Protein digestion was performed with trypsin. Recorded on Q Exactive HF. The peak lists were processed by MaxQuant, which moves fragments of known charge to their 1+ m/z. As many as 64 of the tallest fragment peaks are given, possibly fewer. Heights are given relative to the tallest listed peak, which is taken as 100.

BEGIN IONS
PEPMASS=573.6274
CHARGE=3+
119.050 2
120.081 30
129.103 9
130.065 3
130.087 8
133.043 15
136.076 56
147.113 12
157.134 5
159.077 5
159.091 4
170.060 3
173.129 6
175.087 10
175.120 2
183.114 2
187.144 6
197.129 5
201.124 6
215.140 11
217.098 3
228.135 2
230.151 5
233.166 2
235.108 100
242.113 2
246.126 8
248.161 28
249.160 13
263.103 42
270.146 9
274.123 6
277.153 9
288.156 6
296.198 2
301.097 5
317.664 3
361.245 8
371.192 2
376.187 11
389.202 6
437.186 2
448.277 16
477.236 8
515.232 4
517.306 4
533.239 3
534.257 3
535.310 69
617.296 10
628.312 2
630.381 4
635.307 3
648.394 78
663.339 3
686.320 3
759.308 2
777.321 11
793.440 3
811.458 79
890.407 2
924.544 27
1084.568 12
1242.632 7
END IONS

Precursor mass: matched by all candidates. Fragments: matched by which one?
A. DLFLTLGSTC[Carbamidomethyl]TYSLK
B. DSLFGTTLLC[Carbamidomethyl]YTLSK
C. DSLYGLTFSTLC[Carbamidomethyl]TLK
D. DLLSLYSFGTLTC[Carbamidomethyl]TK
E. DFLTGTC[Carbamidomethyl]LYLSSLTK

Candidate E.

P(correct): 0.99
Explained peaks: immonium F at 120.08, y1-H2O at 129.10, y1-NH3 at 130.09, immonium C(cam) at 133.04, immonium Y at 136.08, y1 at 147.11, internal-TG at 159.08, internal-LS-CO at 173.13, internal-LS-H2O at 183.11, internal-LT-CO at 187.14, internal-LT-H2O at 197.13, internal-LS at 201.12, internal-LT at 215.14, y2-H2O at 230.15, a2 at 235.11, internal-C[Carbamidomethyl]L-CO at 246.13, y2 at 248.16, internal-LY-CO at 249.16, b2 at 263.10, internal-LSS-H2O at 270.15, internal-C[Carbamidomethyl]L at 274.12, internal-LY at 277.15, internal-LSS at 288.16, y3 at 361.25, b3 at 376.19, internal-SSLT at 389.20, internal-C[Carbamidomethyl]LY at 437.19, y4 at 448.28, b4 at 477.24, b5 at 534.26, y5 at 535.31, b6-H2O at 617.30, y6-H2O at 630.38, b6 at 635.31, y6 at 648.39, y12-H2O++ at 663.34, b7-H2O at 777.32, y7-H2O at 793.44, y7 at 811.46, b8-H2O at 890.41, y8 at 924.54, y9 at 1084.57, y11 at 1242.63